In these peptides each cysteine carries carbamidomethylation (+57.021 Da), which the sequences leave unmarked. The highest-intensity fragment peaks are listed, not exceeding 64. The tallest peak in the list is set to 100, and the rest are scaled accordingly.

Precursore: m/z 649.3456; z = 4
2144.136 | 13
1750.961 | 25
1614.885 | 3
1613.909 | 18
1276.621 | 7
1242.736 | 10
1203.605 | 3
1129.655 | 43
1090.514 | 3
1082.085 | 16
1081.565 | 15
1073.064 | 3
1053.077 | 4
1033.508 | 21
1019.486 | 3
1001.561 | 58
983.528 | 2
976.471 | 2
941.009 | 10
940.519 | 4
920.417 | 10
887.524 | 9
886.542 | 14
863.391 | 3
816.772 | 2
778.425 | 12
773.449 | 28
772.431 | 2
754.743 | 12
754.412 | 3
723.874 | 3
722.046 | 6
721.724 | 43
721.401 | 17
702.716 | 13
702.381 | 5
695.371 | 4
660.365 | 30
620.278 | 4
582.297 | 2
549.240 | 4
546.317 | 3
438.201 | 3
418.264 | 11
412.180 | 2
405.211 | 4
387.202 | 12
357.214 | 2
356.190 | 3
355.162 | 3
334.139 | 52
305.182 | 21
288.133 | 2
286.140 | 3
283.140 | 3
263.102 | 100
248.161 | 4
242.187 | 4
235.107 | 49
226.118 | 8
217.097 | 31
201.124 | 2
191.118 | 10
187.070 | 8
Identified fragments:
  187.070 internal DA
  201.124 y4-NH3++
  226.118 internal PQ
  235.107 a2
  242.187 internal LK
  248.161 y2
  263.102 b2
  283.140 internal GPQ
  286.140 internal DAV
  305.182 y3
  334.139 b3
  355.162 internal PQE
  356.190 internal INQ
  357.214 internal LKD
  412.180 internal GPQE
  418.264 y4
  546.317 y5
  660.365 y6
  702.381 y19+++
  702.716 y19+++ 13C
  721.401 y20+++
  754.412 y21+++
  773.449 y7
  886.542 y8
  940.519 y17++
  1001.561 y9
  1053.077 y19++
  1073.064 y20-NH3++
  1081.565 y20++
  1129.655 y10
  1242.736 y11
  1613.909 y15
  1750.961 y16
  2144.136 y20-H2O
Sequence: FDAVGPQEHATQALKDLINQIGTK
Probability: 99%
Theoretical neutral mass: 2593.3500 Da
Bonds covered: 17 of 23
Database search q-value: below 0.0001
Neutral mass: 2593.353 Da
Residues the ladder does not order: F1-D2, P6-Q7, A10-A13, T23-K24

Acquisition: The sample under study is from Sordaria macrospora. Recorded for this sample: strain: R19027 (wild type); genotype: wild type; genome: PRJNA391581; material: mycelium; time: 7 days; medium: BMM liquid medium; method: trypsin digestion, pH 8. Proteins were subjected to digestion with trypsin.